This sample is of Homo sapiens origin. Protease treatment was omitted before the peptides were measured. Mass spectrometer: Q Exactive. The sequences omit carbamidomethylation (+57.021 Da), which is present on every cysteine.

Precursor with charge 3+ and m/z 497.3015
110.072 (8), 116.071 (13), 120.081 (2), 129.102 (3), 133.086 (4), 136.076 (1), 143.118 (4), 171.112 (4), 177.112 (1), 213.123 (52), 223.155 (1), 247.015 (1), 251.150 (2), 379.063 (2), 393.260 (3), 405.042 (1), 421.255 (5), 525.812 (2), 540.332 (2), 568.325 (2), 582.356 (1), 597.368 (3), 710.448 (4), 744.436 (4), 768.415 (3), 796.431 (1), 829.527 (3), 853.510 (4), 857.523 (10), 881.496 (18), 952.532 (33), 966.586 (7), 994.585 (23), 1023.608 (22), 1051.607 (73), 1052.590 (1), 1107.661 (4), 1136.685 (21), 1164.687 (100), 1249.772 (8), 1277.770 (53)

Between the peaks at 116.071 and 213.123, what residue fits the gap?
Gap 97.052: proline (P), residue mass 97.053.

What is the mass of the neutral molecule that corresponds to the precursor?
That works out to 1488.883 Da: (m/z − 1.00728) × 3.

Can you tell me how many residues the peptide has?
13 amino acid residues.

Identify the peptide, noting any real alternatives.
GILHFIDRVLLPP
How sure: secure, 99%
Other contenders: none found

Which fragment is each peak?
110.072  immonium H
116.071  y1
120.081  immonium F
143.118  a2
171.112  b2
213.123  y2
223.155  int. LH-CO
251.150  int. LH
393.260  a4
421.255  b4
540.332  a5
568.325  b5
796.431  b7
952.532  b8
1023.608  a9
1051.607  b9
1136.685  a10
1164.687  b10
1249.772  a11
1277.770  b11

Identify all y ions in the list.
y1 and y2.